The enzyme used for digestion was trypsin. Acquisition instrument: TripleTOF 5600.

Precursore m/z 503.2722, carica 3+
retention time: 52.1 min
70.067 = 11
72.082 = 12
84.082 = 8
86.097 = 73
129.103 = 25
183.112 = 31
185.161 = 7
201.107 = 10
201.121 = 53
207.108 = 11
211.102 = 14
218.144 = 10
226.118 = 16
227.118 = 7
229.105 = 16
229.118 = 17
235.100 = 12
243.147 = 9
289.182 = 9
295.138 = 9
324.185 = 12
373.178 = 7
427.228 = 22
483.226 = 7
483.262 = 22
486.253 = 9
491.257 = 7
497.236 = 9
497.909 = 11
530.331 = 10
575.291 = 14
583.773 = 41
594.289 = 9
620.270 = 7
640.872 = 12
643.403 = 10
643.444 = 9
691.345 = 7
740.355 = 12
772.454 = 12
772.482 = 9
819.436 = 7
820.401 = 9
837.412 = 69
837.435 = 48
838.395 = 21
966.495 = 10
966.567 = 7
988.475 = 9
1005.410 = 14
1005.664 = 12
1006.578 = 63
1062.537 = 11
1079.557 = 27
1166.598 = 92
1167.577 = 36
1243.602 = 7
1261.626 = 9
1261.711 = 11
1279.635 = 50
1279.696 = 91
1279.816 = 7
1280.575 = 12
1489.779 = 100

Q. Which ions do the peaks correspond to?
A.
218.144	y2 +AK
289.182	y3 +A
483.262	y5 +GH
740.355	y7 +EQ
837.412	y8 +P
1079.557	y10 +NK
1166.598	y11 +S
583.773	y11++
1279.696	y12 +L
427.228	y12+++
229.118	b2 +EV
129.103	y1-H2O
594.289	y6-NH3
819.436	y8-H2O
820.401	y8-NH3
1062.537	y10-NH3
575.291	y11-NH3++
1261.626	y12-H2O
211.102	b2-H2O
324.185	b3-H2O
201.121	a2
243.147	int. NK
620.270	int. PEQGHA
70.067	immonium P
72.082	immonium V
84.082	immonium K-NH3
86.097	immonium L/I

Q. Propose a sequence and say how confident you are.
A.
1. EVLSNKPEQGHAAK - confident